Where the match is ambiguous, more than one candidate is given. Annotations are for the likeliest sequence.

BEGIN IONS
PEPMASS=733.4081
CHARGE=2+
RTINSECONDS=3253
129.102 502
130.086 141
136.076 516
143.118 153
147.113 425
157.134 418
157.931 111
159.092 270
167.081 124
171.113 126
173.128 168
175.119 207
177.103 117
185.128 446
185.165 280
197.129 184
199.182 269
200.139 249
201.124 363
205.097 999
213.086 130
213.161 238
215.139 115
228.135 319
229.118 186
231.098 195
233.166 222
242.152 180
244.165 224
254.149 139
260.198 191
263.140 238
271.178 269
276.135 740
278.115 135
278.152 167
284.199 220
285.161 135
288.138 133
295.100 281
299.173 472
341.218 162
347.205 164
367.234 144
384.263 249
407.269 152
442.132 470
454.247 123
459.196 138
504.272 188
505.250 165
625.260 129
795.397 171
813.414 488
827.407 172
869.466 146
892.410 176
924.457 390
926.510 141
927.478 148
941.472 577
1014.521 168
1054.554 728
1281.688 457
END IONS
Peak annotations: 147.113 y1 +K; 260.198 y2 +L; 407.269 y3 +F; 813.414 y6 +ENY; 941.472 y7 +Q; 1054.554 y8 +L; 1281.688 y11 +GGL; 185.128 b2 +LA; 242.152 b3 +G; 299.173 b4 +G; 129.102 y1-H2O; 130.086 y1-NH3; 795.397 y6-H2O; 924.457 y7-NH3; 157.134 a2; 271.178 a4; 228.135 internal-GGL; 284.199 internal-GLL; 341.218 internal-GGLL; 136.076 imm. Y
Sequence: LAGGLLQENYFLK (confidence 99%)
Mass error: +2.7 ppm
Intensity explained: 43%
Cleavages seen: 9 of 12
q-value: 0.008
Measured neutral mass: 1464.802 Da
Residues whose order the peaks leave open: L1-A2, E8-Y10

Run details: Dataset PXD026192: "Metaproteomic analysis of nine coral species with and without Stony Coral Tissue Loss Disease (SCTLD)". Cleaved with trypsin. Mass spectrometer: Orbitrap Fusion Lumos.